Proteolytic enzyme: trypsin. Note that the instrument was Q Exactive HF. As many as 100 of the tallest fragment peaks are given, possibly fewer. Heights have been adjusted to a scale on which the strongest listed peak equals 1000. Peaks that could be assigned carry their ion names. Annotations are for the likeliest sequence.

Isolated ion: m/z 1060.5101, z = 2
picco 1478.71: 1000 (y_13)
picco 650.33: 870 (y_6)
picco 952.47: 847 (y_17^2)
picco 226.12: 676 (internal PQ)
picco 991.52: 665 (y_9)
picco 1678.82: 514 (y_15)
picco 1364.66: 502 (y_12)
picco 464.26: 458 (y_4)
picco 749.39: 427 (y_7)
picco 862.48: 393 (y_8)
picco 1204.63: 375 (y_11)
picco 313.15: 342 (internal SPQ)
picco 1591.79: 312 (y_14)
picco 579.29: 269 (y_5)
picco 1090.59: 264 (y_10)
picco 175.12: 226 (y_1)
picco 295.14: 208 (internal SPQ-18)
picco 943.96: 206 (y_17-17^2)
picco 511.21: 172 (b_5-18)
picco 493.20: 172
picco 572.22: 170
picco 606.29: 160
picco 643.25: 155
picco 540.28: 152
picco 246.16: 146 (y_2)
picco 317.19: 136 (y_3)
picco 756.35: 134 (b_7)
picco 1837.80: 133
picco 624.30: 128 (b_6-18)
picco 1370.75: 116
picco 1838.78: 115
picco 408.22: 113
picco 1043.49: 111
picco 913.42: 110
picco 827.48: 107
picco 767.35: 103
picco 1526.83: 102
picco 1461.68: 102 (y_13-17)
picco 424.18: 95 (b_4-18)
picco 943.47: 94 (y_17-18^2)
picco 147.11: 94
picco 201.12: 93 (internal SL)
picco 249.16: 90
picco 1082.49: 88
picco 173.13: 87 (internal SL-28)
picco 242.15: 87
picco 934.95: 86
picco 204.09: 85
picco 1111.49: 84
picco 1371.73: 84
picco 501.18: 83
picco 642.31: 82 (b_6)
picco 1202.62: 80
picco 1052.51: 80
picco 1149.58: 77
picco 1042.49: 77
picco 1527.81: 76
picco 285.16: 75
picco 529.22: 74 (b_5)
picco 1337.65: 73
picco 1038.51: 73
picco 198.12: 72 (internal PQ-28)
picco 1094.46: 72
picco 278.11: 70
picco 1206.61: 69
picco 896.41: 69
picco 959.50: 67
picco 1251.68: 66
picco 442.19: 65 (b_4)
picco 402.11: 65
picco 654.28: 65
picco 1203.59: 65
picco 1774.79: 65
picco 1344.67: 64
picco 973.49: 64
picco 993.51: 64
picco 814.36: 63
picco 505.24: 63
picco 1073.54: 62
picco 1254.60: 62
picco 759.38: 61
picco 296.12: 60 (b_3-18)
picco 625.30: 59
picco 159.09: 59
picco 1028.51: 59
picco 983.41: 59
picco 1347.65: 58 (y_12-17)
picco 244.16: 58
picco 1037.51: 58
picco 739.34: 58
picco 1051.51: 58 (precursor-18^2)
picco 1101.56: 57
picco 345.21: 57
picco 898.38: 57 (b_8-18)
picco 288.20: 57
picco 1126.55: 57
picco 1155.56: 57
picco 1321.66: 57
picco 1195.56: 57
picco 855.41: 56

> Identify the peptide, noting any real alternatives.
ESPQSLNC[+57.0215]NVELVADFAAR - 99%

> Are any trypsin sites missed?
No.

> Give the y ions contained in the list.
y1, y2, y3, y4, y5, y6, y7, y8, y9, y10, y11, y12, y13, y14, y15 and y17.

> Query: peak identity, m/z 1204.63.
The annotation at m/z 1204.63 is y_11, which stands for the last 11 residues (NVELVADFAAR), charge 1+.